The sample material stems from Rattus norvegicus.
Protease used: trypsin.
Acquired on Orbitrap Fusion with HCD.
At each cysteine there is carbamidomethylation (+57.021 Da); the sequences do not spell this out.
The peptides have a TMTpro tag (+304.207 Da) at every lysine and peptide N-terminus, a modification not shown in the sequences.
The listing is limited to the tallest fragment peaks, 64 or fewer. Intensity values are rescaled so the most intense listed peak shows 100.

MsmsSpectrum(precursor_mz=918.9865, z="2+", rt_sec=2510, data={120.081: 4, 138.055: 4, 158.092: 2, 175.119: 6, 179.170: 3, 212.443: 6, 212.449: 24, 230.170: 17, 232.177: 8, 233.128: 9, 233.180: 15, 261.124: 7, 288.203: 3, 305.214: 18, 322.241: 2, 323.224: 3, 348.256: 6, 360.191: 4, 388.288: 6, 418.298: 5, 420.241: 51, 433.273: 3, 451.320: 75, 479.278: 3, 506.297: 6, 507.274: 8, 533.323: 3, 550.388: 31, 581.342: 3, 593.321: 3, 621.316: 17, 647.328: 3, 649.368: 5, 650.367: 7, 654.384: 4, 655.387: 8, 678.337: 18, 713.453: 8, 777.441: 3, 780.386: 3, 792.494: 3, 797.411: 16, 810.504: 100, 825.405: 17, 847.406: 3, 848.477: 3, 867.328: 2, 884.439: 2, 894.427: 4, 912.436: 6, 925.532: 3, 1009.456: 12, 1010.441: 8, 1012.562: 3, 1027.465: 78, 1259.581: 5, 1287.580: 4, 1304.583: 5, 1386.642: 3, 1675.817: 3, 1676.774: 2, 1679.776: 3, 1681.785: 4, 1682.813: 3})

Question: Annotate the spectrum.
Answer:
y1	451.320
y2	550.388
y3	713.453
y4	810.504
y5	925.532
y6	1012.562
b1	420.241
b2	507.274
b3	621.316
b4	678.337
b5	825.405
b6	912.436
b7	1027.465
b9	1287.580
b10	1386.642
y4-H2O	792.494
b6-H2O	894.427
b7-H2O	1009.456
b7-NH3	1010.441
a2	479.278
a3	593.321
a5	797.411
a6	884.439
a9	1259.581
int(PY-CO)	233.128
int(PY)	261.124
int(PYV)	360.191
imm(F)	120.081
cleaved tag	305.214

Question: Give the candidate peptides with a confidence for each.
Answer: DSNGFSDPYVK (99%)

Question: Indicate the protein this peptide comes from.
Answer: Synaptotagmin-3 (Syt3, P40748), residues 328 to 338.